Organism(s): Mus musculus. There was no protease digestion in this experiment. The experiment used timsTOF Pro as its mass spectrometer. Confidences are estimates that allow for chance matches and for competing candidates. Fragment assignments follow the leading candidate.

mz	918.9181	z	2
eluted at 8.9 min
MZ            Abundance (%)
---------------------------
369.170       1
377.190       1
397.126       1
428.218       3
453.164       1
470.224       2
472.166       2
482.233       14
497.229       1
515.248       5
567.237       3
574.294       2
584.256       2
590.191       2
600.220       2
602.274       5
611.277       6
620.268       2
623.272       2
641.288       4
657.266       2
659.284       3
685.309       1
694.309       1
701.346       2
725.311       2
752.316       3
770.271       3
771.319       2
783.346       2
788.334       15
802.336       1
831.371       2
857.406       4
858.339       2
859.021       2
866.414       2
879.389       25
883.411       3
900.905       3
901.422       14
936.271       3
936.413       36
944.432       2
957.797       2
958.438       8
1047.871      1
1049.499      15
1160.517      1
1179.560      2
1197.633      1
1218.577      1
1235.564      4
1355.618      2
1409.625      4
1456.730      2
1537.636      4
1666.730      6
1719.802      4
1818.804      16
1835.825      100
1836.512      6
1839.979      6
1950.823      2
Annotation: 482.233 is y5, 611.277 is y6, 725.311 is y7, 879.389 is y9, 936.413 is y10, 1049.499 is y11, 1235.564 is y13, 1409.625 is y15, 1666.730 is y17, 428.218 is b4, 515.248 is b5, 602.274 is b6, 788.334 is b8, 901.422 is b9, 958.438 is b10, 1355.618 is b14, 866.414 is b18^2, 1160.517 is y12-H2O, 497.229 is b5-H2O, 584.256 is b6-H2O, 641.288 is b7-H2O, 771.319 is b8-NH3, 883.411 is b9-H2O, 857.406 is b18-H2O^2, 377.190 is internal PAAH
Best match: VAEQSSGELGPGNEPAAHS
Assignment confidence: almost certain, 99%
Other candidates: none found
Mods: none; Molecular formula: C75H117N23O31; Bond coverage: 11 of 18; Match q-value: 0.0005; Measured neutral mass: 1835.822 Da; Residues whose order the peaks leave open: V1-A2, E3-Q4, G7-E8, P11-G12, P15-H18